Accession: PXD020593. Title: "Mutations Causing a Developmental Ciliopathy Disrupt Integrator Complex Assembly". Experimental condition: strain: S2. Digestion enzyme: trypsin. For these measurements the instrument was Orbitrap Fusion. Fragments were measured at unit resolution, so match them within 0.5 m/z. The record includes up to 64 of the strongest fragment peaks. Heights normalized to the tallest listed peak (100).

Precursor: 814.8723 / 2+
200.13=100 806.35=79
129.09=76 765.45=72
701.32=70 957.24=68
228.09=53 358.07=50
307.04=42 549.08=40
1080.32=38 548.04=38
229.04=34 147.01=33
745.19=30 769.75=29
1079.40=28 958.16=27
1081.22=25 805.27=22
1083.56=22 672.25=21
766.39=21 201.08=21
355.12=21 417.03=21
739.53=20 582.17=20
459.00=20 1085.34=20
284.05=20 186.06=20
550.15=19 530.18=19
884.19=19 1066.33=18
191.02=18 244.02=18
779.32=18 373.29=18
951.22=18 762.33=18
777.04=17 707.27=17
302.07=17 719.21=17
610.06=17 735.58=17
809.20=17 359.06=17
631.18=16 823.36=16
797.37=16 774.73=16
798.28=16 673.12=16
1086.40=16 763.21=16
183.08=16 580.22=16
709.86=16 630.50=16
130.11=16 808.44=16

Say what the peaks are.
147.01 y1+ +K
307.04 y2+ +C[Carbamidomethyl]
582.17 y4+ +FQ
745.19 y5+ +Y
957.24 y7+ +PD
1085.34 y8+ +K
701.32 y12++
228.09 b2+ +NL
672.25 b7+
884.19 b9+ +PD
129.09 y1-H2O+
417.03 y3-H2O+
355.12 b4-NH3+
200.13 a2+
958.16 y7+ M+1
1086.40 y8+ M+1

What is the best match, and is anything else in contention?
NLGSGDKPDYFQC[Carbamidomethyl]K
Probability correct: 0.99

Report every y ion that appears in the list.
y1, y2, y4, y5, y7, y8 and y12.

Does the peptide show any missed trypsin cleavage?
No missed cleavages.

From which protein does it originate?
Replication protein A 70 kDa DNA-binding subunit (RPA1, Q24492, Drosophila melanogaster), residues 435 to 448.